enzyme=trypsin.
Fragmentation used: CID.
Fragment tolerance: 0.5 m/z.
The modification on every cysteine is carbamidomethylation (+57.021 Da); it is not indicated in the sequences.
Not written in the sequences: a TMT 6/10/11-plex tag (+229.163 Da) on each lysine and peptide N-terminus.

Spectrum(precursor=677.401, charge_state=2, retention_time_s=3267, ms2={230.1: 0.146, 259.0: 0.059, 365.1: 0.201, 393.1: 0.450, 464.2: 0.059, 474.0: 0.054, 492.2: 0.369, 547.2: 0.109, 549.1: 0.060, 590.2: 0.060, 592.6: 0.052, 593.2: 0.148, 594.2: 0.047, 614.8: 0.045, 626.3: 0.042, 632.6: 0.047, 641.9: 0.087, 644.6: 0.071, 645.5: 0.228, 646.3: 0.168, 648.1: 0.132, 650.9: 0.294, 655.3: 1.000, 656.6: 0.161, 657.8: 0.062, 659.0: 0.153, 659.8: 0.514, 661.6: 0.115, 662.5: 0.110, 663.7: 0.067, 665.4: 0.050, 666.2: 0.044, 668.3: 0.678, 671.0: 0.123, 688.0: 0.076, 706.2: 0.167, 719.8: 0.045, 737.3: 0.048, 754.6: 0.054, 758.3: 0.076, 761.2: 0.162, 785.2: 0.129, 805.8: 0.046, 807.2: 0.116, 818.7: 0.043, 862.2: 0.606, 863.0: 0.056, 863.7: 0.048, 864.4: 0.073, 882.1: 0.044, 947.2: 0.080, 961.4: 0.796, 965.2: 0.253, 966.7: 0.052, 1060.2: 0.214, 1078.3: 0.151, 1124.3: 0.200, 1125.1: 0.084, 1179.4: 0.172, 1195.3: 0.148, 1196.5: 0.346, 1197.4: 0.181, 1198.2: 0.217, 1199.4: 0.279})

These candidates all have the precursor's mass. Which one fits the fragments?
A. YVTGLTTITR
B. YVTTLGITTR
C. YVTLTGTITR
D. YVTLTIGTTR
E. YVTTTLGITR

Option: C; peptide: YVTLTGTITR.

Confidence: 99%
Assigned peaks:
ion	m/z
y2-NH3	259.0
a1	365.1
b1	393.1
a2	464.2
b2-H2O	474.0
b2	492.2
y5	547.2
b3	593.2
b3 M+1	594.2
y6	648.1
prec-H2O(2+)	668.3
b4-H2O	688.0
b4	706.2
y7	761.2
b5	807.2
y8	862.2
y8 M+1	863.0
b6	864.4
b7-H2O	947.2
y9	961.4
b7	965.2
b8	1078.3
b9	1179.4